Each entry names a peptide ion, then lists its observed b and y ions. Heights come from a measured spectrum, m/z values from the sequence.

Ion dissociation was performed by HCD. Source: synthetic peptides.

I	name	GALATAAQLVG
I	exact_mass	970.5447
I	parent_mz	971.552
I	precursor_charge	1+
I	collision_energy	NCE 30
Peak m/z;height;label
242.150;59;b_3
313.187;100;b_4
414.235;36;b_5
485.272;95;b_6
556.309;84;b_7
684.367;62;b_8
797.452;63;b_9
896.520;15;b_10
//

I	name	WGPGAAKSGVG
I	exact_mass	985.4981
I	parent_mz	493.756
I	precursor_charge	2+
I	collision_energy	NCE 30
Peak m/z;height;label
175.108;1;y_2
244.108;8;b_2
341.161;2;b_3
372.206;100;y_9(2+)
398.182;2;b_4
400.717;5;y_10(2+)
447.256;5;y_5
469.219;2;b_5
518.293;10;y_6
540.257;1;b_6
589.330;6;y_7
646.352;18;y_8
743.405;19;y_9
800.426;22;y_10
812.405;2;b_9
//

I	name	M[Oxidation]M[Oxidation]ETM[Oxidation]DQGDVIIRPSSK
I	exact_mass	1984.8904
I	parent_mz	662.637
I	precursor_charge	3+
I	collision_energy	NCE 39
Peak m/z;height;label
147.113;10;y_1
234.145;11;y_2
295.078;30;b_2
321.177;3;y_3
400.753;9;y_7(2+)
418.230;38;y_4
424.121;12;b_3
450.287;9;y_8(2+)
525.168;18;b_4
536.311;3;y_10(2+)
574.331;42;y_5
672.204;9;b_5
687.415;100;y_6
787.231;3;b_6
800.499;99;y_7
899.567;58;y_8
1014.594;21;y_9
1071.616;54;y_10
1199.674;10;y_11
1314.701;12;y_12
//

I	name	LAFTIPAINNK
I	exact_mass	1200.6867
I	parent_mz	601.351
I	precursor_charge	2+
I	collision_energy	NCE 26
Peak m/z;height;label
185.128;11;b_2
328.690;2;y_6(2+)
332.197;5;b_3
375.199;4;y_3
385.232;3;y_7(2+)
433.245;12;b_4
488.283;2;y_4
509.290;4;y_9(2+)
546.329;5;b_5
559.320;2;y_5
656.373;100;y_6
769.457;10;y_7
870.504;12;y_8
1017.573;9;y_9
1088.610;2;y_10
//

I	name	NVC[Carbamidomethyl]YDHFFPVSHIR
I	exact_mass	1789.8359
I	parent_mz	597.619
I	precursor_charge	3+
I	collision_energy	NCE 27
Peak m/z;height;label
175.119;2;y_1
214.119;16;b_2
256.651;2;y_4(2+)
354.711;17;y_6(2+)
374.149;3;b_3
395.153;2;b_6(2+)
425.262;3;y_3
428.245;2;y_7(2+)
468.687;2;b_7(2+)
512.294;13;y_4
542.221;1;b_8(2+)
570.309;7;y_9(2+)
611.362;4;y_5
627.823;5;y_10(2+)
708.415;37;y_6
709.354;13;y_11(2+)
789.370;100;y_12(2+)
838.904;6;y_13(2+)
855.484;10;y_7
936.367;4;b_7
1002.552;4;y_8
1083.435;4;b_8
//

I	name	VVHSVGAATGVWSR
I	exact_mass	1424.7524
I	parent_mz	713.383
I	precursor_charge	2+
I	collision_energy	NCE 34
Peak m/z;height;label
175.119;21;y_1
199.144;2;b_2
262.151;4;y_2
336.203;50;b_3
423.235;18;b_4
448.230;4;y_3
522.303;2;b_5
579.325;2;b_6
604.320;6;y_5
614.315;47;y_12(2+)
650.362;2;b_7
663.849;3;y_13(2+)
705.368;10;y_6
776.405;18;y_7
847.442;13;y_8
879.468;2;b_10
904.464;89;y_9
1003.532;57;y_10
1090.564;100;y_11
1227.623;13;y_12
//